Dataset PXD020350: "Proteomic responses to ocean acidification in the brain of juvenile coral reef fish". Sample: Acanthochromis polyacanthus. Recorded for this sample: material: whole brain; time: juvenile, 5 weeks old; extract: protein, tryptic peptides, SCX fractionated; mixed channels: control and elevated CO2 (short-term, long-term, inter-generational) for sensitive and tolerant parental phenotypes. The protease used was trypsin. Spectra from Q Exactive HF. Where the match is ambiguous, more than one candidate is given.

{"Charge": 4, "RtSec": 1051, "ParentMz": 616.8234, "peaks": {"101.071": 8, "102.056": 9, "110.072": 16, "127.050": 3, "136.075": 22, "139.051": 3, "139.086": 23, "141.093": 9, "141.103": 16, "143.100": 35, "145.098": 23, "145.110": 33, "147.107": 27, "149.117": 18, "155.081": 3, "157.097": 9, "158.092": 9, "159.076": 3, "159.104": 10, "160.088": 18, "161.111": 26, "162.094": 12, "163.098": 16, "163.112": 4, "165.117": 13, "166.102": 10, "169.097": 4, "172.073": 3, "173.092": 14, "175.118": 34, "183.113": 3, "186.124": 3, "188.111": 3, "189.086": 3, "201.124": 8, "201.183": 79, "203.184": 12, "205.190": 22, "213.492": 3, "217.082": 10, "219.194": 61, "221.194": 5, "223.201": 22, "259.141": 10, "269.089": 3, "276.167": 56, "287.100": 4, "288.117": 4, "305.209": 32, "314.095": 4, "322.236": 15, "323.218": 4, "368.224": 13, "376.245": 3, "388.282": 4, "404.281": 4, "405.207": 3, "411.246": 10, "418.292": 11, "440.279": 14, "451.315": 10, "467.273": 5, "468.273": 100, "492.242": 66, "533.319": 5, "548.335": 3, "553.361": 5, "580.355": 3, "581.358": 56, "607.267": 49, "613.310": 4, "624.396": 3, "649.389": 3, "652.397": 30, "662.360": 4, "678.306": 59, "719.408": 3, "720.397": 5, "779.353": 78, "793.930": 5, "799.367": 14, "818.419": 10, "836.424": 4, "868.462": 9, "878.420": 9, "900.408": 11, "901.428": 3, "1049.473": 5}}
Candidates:
#1 [iTRAQ8plex]-YLATDK[iTRAQ8plex]DGNVTADSETR - very strong, 99%
PTMs: an iTRAQ 8-plex tag on the N-terminus and an iTRAQ 8-plex tag on K6
Molecular formula: C90[13C]14H170N28[15N]2O38
Mass error: -2.3 ppm
Bond coverage: 13 of 16
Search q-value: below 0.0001
From protein: Fascin (A0A3Q1GQQ5)
Precursor neutral mass: 2463.264 Da
Residues the ladder does not order: T4-D5, K6-D7, G8-N9
Peaks accounted for: 175.118 (y1), 276.167 (y2), 405.207 (y3), 492.242 (y4), 607.267 (y5), 678.306 (y6), 779.353 (y7), 878.420 (y8), 1049.473 (y10), 468.273 (b1), 581.358 (b2), 652.397 (b3), 868.462 (b5), 793.930 (b9^2), 158.092 (y1-NH3), 259.141 (y2-NH3), 440.279 (a1), 553.361 (a2), 624.396 (a3), 145.098 (int AT-CO), 155.081 (int AT-H2O), 172.073 (int GN), 173.092 (int AT), 183.113 (int VT-H2O), 189.086 (int TD-CO), 201.124 (int VT), 217.082 (int TD), 287.100 (int DGN), 288.117 (int ATD), 548.335 (int DK[iTRAQ8plex]), 102.056 (imm E), 136.075 (imm Y), 305.209 (intact tag)